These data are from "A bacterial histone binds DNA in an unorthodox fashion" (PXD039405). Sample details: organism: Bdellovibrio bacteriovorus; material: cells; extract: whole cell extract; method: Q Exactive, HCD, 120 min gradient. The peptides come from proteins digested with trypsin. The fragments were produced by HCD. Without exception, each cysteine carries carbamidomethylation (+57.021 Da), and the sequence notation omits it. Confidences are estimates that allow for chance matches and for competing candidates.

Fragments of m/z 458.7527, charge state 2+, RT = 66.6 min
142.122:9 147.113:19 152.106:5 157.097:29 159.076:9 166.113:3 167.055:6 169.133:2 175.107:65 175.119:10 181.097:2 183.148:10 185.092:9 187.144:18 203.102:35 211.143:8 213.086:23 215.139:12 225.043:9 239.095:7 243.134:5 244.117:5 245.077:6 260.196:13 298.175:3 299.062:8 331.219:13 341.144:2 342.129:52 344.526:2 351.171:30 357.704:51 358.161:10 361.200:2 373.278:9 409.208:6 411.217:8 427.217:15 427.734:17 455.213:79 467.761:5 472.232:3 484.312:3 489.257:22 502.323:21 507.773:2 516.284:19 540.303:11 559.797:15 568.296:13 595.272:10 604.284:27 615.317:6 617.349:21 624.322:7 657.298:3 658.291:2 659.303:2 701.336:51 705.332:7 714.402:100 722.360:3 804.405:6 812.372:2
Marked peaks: y1 at 147.113, y2 at 260.196, y3 at 373.278, y4 at 502.323, y5 at 617.349, y6 at 714.402, y6^2 at 357.704, b2 at 203.102, y4-18 at 484.312, b2-18 at 185.092, a2 at 175.107, PDE internal at 342.129, DEL internal at 358.161, PDEL internal at 455.213, PDELI internal at 568.296
First choice: TTPDELIK, 0.99
Chemical formula: C40H69N9O15
Theoretical neutral mass: 915.4913 Da
Error: -0.5 ppm
Matched intensity: 51%
Cleavages seen: 6 of 7
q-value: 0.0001
Protein: RNA methyltransferase (B9G79_13155, A0A1Z3NAH0)
Protein positions: 153-160
Protein's organism: Bdellovibrio bacteriovorus
Measured neutral mass: 915.491 Da
Order not shown by the fragments: none